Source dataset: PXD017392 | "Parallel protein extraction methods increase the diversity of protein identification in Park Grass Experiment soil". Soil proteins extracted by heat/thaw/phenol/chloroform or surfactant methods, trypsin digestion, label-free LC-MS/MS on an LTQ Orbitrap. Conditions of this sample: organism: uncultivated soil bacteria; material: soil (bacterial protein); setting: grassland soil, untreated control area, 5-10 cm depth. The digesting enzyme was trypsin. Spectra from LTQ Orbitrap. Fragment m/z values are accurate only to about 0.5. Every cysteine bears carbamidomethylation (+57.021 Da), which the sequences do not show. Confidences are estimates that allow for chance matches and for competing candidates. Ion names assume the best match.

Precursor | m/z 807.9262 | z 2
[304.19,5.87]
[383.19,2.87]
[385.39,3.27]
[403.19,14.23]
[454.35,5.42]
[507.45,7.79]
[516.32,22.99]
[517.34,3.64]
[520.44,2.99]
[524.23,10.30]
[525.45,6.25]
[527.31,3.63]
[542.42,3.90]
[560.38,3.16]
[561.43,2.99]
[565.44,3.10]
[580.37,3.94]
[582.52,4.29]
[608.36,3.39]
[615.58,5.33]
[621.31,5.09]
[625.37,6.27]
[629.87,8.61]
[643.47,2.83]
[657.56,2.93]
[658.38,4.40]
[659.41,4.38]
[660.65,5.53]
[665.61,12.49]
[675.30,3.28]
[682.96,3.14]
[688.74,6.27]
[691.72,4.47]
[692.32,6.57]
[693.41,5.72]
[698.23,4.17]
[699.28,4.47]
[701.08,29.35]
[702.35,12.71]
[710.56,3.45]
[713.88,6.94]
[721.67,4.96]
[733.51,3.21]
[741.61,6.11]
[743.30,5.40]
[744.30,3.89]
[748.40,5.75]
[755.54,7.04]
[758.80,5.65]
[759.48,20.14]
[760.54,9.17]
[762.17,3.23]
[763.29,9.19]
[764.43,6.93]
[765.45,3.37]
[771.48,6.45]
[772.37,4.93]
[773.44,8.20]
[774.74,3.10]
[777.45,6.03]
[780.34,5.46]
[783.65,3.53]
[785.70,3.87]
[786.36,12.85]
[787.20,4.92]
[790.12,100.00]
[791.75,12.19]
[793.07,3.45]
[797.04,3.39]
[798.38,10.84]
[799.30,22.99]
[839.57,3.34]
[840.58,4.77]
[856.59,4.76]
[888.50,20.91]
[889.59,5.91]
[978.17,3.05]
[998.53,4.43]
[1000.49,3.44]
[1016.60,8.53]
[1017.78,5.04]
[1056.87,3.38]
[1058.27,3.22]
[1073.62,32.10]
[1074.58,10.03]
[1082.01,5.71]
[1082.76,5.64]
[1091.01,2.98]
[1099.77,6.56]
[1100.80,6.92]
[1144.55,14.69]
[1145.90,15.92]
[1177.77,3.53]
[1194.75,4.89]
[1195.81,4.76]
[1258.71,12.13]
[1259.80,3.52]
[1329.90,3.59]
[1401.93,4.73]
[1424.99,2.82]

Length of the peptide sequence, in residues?
Peptide length = 16 residues.

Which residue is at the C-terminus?
R (arginine).

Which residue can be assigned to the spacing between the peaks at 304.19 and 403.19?
Between the peaks lies a gap of 99.00, matching valine (V), for which the residue mass is 99.07.

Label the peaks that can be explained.
304.19 = y(2) +ER, 403.19 = y(3) +V, 516.32 = y(4) +I, 702.35 = y(6) +SV, 759.48 = y(7) +G, 888.50 = y(8) +E, 1016.60 = y(9) +Q, 1073.62 = y(10) +G, 1144.55 = y(11) +A, 1258.71 = y(12) +N, 629.87 = y(12) 2+, 665.61 = y(13) 2+ +A, 701.08 = y(14) 2+ +A, 542.42 = b(6), 1000.49 = b(11), 998.53 = y(9)-H2O, 524.23 = b(6)-H2O, 517.34 = y(4) M+1, 760.54 = y(7) M+1, 889.59 = y(8) M+1, 1017.78 = y(9) M+1, 1074.58 = y(10) M+1, 1259.80 = y(12) M+1

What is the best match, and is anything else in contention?
TIAANAGQEGSVIVER
Match probability: 99%

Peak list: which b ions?
b6 and b11.

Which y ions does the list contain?
y2, y3, y4, y6, y7, y8, y9, y10, y11, y12, y13 and y14.